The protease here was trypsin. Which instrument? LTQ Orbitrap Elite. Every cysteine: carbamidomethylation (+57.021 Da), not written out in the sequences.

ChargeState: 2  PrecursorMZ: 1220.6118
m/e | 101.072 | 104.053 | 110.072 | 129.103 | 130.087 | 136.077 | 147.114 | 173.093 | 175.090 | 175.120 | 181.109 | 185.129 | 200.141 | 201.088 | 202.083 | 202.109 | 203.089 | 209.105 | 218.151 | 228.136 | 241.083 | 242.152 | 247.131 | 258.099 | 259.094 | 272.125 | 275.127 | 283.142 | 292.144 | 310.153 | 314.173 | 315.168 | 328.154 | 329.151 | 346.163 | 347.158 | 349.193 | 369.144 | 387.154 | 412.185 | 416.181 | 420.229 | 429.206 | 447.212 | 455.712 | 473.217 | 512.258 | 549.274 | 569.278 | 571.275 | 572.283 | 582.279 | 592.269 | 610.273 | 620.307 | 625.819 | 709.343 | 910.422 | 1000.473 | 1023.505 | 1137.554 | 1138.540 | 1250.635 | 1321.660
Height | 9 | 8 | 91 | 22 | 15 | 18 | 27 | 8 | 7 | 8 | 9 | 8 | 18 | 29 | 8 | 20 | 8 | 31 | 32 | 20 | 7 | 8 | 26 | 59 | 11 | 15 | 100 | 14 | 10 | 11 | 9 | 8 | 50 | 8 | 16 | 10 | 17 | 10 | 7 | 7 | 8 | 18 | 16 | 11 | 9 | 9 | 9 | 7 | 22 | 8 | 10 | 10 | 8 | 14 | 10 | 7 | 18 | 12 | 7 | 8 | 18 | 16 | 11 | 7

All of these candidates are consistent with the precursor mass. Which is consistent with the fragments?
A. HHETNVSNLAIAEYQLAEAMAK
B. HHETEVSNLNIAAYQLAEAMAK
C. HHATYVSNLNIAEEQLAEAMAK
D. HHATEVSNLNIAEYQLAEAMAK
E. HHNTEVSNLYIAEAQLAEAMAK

Result: C, HHATYVSNLNIAEEQLAEAMAK.

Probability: 99%
Fragment annotation: 101.072 is imm Q; 104.053 is imm M; 110.072 is imm H; 129.103 is y1-H2O; 130.087 is y1-NH3; 136.077 is imm Y; 147.114 is y1; 173.093 is AT internal; 181.109 is HA-CO internal; 185.129 is IA internal; 200.141 is y2-H2O; 201.088 is AE internal; 202.083 is SN internal; 209.105 is HA internal; 218.151 is y2; 228.136 is NL internal; 241.083 is EE-H2O internal; 242.152 is QL internal; 247.131 is a2; 259.094 is EE internal; 272.125 is AEA internal; 275.127 is b2; 292.144 is HAT-H2O internal; 310.153 is HAT internal; 314.173 is IAE internal; 315.168 is SNL internal; 328.154 is b3-H2O; 346.163 is b3; 349.193 is y3; 369.144 is EEQ-H2O internal; 387.154 is EEQ internal; 420.229 is y4; 429.206 is b4-H2O; 447.212 is b4; 473.217 is HATY internal; 549.274 is y5; 582.279 is a5; 592.269 is b5-H2O; 610.273 is b5; 620.307 is y6; 625.819 is b11(2+); 709.343 is b6; 910.422 is b8; 1023.505 is b9; 1137.554 is b10; 1138.540 is b21-H2O(2+); 1250.635 is b11; 1321.660 is b12